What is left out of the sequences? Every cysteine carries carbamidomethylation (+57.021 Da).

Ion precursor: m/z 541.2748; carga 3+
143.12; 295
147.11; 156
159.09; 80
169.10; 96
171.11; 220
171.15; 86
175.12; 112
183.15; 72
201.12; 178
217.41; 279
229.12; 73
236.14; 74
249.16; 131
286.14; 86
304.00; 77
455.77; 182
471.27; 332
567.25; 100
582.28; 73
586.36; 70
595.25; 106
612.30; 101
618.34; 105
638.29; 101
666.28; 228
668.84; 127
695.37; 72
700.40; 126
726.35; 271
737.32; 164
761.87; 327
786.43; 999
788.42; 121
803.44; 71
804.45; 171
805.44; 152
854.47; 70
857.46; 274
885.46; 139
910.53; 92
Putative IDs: {"VADINDHAPAFPQAR": "99%"}
Modifications: none
Formula: C71H108N22O22
Calculated mass: 1620.8009 Da
Backbone bonds with an ion: 9 of 14
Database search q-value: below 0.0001
Species: Bos taurus
Neutral mass: 1620.803 Da
Order not shown by the fragments: N5-H7, P9-A10, P12-A14
Assignments:
y1	175.12
y4	471.27
y4 2+	236.14
y5	618.34
y7	786.43
y8	857.46
y11 2+	612.30
y12 2+	668.84
y13 2+	726.35
y14 2+	761.87
b2	171.11
b3	286.14
a2	143.12
int AP	169.10
int DI-CO	201.12
int DI	229.12

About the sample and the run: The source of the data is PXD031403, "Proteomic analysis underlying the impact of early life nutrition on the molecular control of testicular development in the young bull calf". Sample origin: Bos taurus. Recorded for this sample: material: testes parenchyma. The sample was digested using trypsin. Mass spectrometer Q Exactive, fragmentation HCD.